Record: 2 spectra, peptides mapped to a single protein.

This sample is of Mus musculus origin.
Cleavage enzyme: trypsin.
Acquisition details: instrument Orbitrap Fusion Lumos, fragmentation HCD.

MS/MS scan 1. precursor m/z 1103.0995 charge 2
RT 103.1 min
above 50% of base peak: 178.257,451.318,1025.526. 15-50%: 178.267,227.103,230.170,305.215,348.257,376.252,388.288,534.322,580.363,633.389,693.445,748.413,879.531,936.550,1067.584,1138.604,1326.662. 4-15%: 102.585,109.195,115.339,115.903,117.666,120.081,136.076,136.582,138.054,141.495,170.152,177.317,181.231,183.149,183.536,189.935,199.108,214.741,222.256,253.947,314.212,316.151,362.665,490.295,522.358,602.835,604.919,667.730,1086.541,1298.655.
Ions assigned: 451.318 y1 +K(tmtpro) | 580.363 y2 +E | 693.445 y3 +L | 879.531 y4 +W | 936.550 y5 +G | 1067.584 y6 +M | 376.252 b1 +(tmtpro)-A | 534.322 b3 +GT | 633.389 b4 +V | 748.413 b5 +D | 1025.526 b7 +YN | 1138.604 b8 +I | 1326.662 b10 +MG | 348.257 a1 | 316.151 internal TVD | 136.076 imm(Y) | 305.215 tag ion
Top candidate: (tmtpro)-AGTVDYNIMGWLEK(tmtpro) - confident

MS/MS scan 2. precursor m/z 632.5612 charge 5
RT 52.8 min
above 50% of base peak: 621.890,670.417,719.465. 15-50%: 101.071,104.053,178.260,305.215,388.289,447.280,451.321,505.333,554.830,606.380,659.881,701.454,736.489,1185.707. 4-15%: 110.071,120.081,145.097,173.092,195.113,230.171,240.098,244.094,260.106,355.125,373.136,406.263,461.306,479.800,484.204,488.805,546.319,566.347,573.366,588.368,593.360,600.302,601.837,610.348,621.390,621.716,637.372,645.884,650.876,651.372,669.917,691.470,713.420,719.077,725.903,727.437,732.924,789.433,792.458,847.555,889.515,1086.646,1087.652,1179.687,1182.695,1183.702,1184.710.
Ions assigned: 451.321 y1 +K(tmtpro) | 566.347 y2 +D | 713.420 y3 +F | 573.366 y4^2+ +K(tmtpro) | 621.890 y5^2+ +P | 670.417 y6^2+ +P | 447.280 y6^3+ | 727.437 y7^2+ +N | 847.555 b5 | 488.805 b6^2+ +E | 546.319 b7^2+ +D | 610.348 b8^2+ +Q | 659.881 b9^2+ +V | 789.433 b11^2+ +MQ | 479.800 b6-H2O^2+ | 601.837 b8-NH3^2+ | 650.876 b9-H2O^2+ | 651.372 b9-NH3^2+ | 195.113 internal PP | 244.094 internal DQ | 260.106 internal MQ | 355.125 internal EDQ-H2O | 373.136 internal EDQ | 792.458 internal PK(tmtpro)FD | 889.515 internal PPK(tmtpro)FD | 101.071 imm(Q) | 104.053 imm(M) | 120.081 imm(F) | 305.215 tag ion
Top candidate: TVTIK(tmtpro)EDQVMQQNPPK(tmtpro)FDK(tmtpro) - confident

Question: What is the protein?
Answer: Myosin-6 (Myh6, Q02566).